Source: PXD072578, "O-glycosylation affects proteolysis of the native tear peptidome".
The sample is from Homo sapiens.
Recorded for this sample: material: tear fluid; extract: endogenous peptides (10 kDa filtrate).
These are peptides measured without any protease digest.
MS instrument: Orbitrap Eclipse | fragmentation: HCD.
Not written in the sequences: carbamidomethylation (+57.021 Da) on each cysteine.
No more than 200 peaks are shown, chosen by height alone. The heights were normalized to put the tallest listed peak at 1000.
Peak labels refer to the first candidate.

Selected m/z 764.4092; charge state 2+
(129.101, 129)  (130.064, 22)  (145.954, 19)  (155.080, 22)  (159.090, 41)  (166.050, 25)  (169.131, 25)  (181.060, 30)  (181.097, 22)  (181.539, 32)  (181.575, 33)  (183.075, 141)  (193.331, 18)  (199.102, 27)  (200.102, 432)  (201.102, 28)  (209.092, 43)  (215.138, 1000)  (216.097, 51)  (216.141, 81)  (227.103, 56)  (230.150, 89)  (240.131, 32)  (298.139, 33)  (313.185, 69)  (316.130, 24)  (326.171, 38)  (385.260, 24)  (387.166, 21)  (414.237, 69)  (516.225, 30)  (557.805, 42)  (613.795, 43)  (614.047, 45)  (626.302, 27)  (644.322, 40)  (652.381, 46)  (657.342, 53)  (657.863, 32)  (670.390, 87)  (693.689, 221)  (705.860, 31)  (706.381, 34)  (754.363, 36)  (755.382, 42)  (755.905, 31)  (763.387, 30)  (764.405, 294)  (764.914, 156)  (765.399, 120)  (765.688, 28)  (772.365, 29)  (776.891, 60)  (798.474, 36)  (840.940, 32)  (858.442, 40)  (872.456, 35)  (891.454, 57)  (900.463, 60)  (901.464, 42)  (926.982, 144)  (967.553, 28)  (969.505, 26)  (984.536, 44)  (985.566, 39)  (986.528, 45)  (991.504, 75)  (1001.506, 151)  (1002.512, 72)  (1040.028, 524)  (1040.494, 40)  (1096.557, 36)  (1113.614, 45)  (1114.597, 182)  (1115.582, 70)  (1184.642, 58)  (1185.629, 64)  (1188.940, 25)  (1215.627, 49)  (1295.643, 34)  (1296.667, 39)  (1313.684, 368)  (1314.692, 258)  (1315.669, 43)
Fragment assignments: imm W (159.090), b2-NH3 (183.075), b2 (200.102), int EP-H2O (209.092), y2 (215.138), y2 13C (216.141), int EP (227.103), int TK (230.150), int AEP (298.139), b3 (313.185), int WE (316.130), y3-H2O (326.171), int WEA (387.166), b4 (414.237), y9++ (557.805), b6-H2O (652.381), b11++ (657.342), b6 (670.390), b12++ (705.860), prec-NH3++ (755.905), b7 (798.474), y7 (858.442), b8-NH3 (967.553), b9-NH3 (1096.557), b9 (1113.614), y9 (1114.597), b10 (1184.642), y10 (1215.627), b11-NH3 (1296.667), b11 (1313.684), b11 13C (1314.692)
Call: AQITKQKWEAEPV (very high)
PTMs: none
Intensity explained: 51%
Backbone bonds with an ion: 9 of 12
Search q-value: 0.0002
Source protein: Zinc-alpha-2-glycoprotein (AZGP1, P25311)
Residues: 161-173
Organism: Homo sapiens
Measured neutral mass: 1526.804 Da
Residues the ladder does not order: A1-Q2, K5-Q6, W8-E9